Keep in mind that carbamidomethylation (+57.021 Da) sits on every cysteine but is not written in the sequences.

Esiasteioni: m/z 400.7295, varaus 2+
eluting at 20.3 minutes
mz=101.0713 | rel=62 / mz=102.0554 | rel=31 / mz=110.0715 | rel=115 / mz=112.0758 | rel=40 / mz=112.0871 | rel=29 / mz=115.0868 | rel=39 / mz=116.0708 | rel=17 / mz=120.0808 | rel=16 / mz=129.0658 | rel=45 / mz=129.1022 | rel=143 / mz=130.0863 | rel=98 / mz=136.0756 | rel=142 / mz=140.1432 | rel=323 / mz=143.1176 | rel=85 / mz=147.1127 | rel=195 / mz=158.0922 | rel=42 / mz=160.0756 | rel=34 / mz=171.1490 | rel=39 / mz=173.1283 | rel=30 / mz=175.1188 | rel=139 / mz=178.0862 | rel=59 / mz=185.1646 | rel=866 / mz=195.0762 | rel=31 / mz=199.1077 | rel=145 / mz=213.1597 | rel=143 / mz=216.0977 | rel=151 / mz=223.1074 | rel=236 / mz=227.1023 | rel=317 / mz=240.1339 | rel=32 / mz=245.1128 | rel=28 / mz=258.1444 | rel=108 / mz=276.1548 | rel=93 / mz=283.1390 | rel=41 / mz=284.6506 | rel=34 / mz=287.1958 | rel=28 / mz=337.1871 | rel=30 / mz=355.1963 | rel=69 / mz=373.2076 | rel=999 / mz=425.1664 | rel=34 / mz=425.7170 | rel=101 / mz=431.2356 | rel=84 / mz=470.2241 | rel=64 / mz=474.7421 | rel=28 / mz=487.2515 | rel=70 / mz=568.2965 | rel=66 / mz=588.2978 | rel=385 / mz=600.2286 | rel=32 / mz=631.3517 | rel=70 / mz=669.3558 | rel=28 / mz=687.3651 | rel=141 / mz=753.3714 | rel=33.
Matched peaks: y1 (147.1127) | y2 (276.1548) | y3 (373.2076) | y4 (487.2515) | y5 (588.2978) | y6 (687.3651) | b2 (213.1597) | y1-H2O (129.1022) | y1-NH3 (130.0863) | y2-H2O (258.1444) | y3-H2O (355.1963) | y4-NH3 (470.2241) | y6-H2O (669.3558) | a2 (185.1646) | PE-CO internal (199.1077) | TN internal (216.0977) | PE internal (227.1023) | Imm-E (102.0554)
Best hit: LVTNPEK (99%)
Modified residues: none
Chemical formula: C35H61N9O12
Error: +0.6 ppm
Bonds covered: 6 of 6
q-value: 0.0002
Precursor neutral mass: 799.444 Da
Residues the ladder does not order: none

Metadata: The sample originates from Synechococcus elongatus PCC 7942 = FACHB-805. Digestion protease: trypsin. MS used: Q Exactive.